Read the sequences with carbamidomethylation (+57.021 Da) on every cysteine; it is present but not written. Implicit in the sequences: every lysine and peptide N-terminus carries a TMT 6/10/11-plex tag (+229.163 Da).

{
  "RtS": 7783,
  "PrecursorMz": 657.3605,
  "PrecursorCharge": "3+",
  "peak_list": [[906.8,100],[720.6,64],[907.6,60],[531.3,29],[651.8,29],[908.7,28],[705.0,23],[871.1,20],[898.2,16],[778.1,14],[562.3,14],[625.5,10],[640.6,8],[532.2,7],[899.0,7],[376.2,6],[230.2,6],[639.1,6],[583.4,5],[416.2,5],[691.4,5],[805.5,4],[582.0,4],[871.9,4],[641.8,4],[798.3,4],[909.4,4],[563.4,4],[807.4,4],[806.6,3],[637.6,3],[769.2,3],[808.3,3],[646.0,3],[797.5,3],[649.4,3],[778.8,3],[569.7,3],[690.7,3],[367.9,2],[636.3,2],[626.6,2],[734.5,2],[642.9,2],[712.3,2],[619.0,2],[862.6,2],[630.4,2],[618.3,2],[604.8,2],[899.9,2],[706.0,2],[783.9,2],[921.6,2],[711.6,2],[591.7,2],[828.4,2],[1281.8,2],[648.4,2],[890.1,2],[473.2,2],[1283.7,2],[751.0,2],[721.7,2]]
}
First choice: WDYNKNEWK
Certainty: 0.99
Lower-ranked matches: n/a
Modified residues: only the fixed ones | Error: -3.5 ppm | Explained intensity: 34% | Bond coverage: 7 of 8 | Stretches of unproven order: Y3-N4
Identified fragments: y7++ 720.6, b2+ 531.3, b7++ 705.0, y8++ 778.1, y2+ 562.3, b6++ 640.6, b2+ isotope 532.2, y1+ 376.2, b5++ 583.4, b1+ 416.2, y3+ 691.4, y4+ 805.5, y5++ 582.0, y2+ isotope 563.4

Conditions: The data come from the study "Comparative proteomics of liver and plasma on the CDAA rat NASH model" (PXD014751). Taxon: Rattus norvegicus. Sample conditions: strain: Han Wistar (RjHan:WI); time: 12 weeks on diet; diet: CDAA and CSAA animals mixed in one TMT plex. Digestion: trypsin. The mass spectrometer used was Orbitrap Fusion Lumos, with CID as the fragmentation method. Fragment tolerance: 0.5 m/z.